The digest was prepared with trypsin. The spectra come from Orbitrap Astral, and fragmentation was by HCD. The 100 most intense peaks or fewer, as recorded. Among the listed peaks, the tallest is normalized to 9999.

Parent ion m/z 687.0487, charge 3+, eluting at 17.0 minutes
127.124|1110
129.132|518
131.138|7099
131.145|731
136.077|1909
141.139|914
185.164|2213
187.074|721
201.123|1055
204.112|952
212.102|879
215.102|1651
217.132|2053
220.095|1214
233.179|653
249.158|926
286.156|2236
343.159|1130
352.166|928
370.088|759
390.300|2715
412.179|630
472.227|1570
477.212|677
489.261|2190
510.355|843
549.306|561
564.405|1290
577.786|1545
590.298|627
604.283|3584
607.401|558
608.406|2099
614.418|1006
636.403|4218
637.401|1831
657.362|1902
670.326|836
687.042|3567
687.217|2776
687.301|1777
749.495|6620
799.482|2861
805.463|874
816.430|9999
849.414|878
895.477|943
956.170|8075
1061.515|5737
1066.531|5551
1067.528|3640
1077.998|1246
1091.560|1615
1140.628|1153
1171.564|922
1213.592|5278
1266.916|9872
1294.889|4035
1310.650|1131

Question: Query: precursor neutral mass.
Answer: The m/z less the proton mass (1.00728), all multiplied by 3, is 2058.124 Da.

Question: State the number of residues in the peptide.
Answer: Peptide length = 14 residues.

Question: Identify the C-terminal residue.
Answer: Residue: arginine (R).

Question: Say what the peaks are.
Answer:
- 127.124: reporter
- 129.132: reporter
- 131.138: reporter
- 131.145: reporter
- 136.077: Y immonium
- 215.102: int(VD)
- 343.159: int(VDQ)
- 390.300: a1
- 472.227: y3-NH3
- 489.261: y3
- 604.283: y4
- 608.406: a3
- 636.403: b3
- 749.495: b4
- 816.430: y6
- 1066.531: y8
- 1067.528: y8 isotope
- 1213.592: y9
- 1310.650: y10

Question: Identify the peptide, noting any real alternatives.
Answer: [+304.2071]-IAFIPFSYLVDQWR (prob. 0.99)

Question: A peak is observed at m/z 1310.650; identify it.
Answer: Assignment for m/z 1310.650: y10, i.e. the last 10 residues (PFSYLVDQWR), charge 1+.

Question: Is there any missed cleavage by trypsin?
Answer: Count: 0.

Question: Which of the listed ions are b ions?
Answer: b3 and b4.

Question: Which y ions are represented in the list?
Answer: y3, y4, y6, y8, y9 and y10.